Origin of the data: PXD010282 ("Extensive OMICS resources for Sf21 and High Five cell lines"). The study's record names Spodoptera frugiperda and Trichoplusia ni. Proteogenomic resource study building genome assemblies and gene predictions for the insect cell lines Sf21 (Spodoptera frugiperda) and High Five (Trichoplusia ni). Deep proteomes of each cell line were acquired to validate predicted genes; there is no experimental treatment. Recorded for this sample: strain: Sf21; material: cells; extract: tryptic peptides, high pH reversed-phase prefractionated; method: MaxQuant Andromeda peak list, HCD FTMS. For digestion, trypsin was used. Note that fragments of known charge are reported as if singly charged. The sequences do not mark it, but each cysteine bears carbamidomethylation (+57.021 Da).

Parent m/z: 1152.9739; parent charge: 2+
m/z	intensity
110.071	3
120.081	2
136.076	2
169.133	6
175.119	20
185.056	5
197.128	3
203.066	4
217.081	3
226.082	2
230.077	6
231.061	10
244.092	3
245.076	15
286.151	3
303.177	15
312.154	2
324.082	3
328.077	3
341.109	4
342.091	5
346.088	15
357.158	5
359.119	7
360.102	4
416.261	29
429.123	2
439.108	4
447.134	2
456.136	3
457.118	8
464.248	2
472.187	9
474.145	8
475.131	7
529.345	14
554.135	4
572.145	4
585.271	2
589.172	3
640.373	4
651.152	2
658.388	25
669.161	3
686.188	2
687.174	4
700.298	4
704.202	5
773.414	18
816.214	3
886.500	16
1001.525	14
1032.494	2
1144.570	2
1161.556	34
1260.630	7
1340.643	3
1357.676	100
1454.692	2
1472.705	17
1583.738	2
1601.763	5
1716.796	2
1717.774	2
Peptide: DDDENDEDPVCDIDEILQR (99%)
Mods: only the fixed ones
Mass error: -0.1 ppm
Explained intensity: 91%
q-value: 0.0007
Peaks accounted for: 169.133: int(PV-28) | 175.119: y1 | 197.128: int(PV) | 203.066: a2 | 217.081: int(DE-28) | 226.082: int(EN-18) | 230.077: int(ND) | 231.061: b2 | 244.092: int(EN) | 245.076: int(DE) | 286.151: y2-17 | 303.177: y2 | 312.154: int(DPV) | 328.077: b3-18 | 341.109: int(DEN-18) | 342.091: int(DDE-18) | 346.088: b3 | 357.158: int(PVC) | 359.119: int(DEN) | 360.102: int(DDE) | 416.261: y3 | 447.134: a4 | 457.118: b4-18 | 472.187: int(DPVC) | 474.145: int(DDEN) | 475.131: b4 | 529.345: y4 | 572.145: b5-17 | 585.271: int(PVCDI) | 589.172: b5 | 640.373: y5-18 | 658.388: y5 | 686.188: b6-18 | 687.174: b6-17 | 700.298: int(PVCDID) | 704.202: b6 | 773.414: y6 | 816.214: b7-17 | 886.500: y7 | 1001.525: y8 | 1161.556: y9 | 1260.630: y10 | 1340.643: y11-17 | 1357.676: y11 | 1454.692: y12-18 | 1472.705: y12 | 1583.738: y13-18